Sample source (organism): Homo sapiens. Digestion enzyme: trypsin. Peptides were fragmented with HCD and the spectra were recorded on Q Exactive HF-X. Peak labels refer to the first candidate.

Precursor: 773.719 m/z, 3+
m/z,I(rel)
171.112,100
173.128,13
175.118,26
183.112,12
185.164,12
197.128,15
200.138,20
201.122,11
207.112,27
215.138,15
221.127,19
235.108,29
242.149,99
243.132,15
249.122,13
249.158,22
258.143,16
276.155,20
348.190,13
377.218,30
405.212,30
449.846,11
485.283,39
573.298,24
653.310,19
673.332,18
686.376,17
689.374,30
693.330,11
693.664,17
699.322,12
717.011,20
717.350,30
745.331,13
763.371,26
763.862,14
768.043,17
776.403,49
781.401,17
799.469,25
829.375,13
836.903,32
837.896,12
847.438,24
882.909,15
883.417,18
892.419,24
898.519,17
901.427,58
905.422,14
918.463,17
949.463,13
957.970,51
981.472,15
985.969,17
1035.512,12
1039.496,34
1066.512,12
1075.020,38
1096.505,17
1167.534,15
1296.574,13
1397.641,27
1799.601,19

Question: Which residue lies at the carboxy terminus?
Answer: Lysine, K.

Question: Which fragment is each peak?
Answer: 171.112 [b2] | 242.149 [b3] | 901.427 [y15^2] | 957.970 [b17^2] | 776.403 [b7-H2O] | 1075.020 [y18^2] | 1039.496 [y17^2] | 836.903 [y14^2] | 405.212 [b4] | 377.218 [a4] | 717.350 [y18^3+i] | 235.108 [int. AY] | 1397.641 [y12] | 207.112 [int. AY-CO] | 763.371 [y13^2] | 892.419 [y15-H2O^2] | 717.011 [y18^3] | 276.155 [y2] | 653.310 [y5] | 221.127 [int. TF-CO] | 781.401 [y6] | 693.664 [y17^3+i] | 1096.505 [y9] | 768.043 [parent-NH3^3] | 258.143 [y2-H2O] | 215.138 [int. IE-CO] | 981.472 [y8] | 243.132 [int. IE] | 1167.534 [y10] | 1296.574 [y11] | 249.122 [int. TF] | 949.463 [b17-NH3^2] | 348.190 [int. IAY] | 699.322 [y12^2] | 1066.512 [y18-NH3^2] | 693.330 [y17^3]

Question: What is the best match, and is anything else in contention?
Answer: GIAYIEFKTEADAEKTFEEK
Match confidence: 0.99